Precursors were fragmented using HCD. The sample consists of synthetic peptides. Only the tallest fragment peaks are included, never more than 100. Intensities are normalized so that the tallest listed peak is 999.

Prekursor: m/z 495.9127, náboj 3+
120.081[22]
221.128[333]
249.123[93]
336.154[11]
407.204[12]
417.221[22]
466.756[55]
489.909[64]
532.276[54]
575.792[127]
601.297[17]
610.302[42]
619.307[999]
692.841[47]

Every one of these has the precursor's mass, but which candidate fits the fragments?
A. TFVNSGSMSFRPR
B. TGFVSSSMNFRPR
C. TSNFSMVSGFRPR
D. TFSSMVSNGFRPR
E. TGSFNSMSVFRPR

D, that is, TFSSMVSNGFRPR. Matches among the b and y ions: 3 for A, 1 for B, 1 for C, 8 for D and 1 for E.

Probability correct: 0.99
Fragment matches:
120.08: immonium F
221.13: a2
249.12: b2
336.15: b3
417.22: y7^2
466.76: y8^2
489.91: parent-H2O^3
532.28: y9^2
575.79: y10^2
610.30: y11-H2O^2
619.31: y11^2
692.84: y12^2